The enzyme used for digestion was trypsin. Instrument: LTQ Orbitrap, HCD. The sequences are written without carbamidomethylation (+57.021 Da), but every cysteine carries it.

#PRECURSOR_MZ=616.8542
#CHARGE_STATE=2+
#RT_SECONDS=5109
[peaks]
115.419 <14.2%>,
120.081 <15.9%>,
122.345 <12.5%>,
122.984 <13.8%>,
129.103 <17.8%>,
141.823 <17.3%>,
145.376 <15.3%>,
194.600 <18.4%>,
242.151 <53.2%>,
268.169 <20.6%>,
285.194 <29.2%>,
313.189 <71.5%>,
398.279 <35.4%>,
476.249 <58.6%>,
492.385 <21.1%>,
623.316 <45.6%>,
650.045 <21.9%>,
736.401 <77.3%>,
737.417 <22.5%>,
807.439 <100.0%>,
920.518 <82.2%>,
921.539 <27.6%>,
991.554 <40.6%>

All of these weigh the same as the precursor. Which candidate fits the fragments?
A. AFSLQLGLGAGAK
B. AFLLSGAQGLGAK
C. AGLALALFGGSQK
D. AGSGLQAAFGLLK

C, that is, AGLALALFGGSQK.

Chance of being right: 0.99
Peak assignments:
120.08 imm(F)
129.10 y1-H2O
242.15 b3
285.19 a4
313.19 b4
476.25 y5
623.32 y6
736.40 y7
807.44 y8
920.52 y9
991.55 y10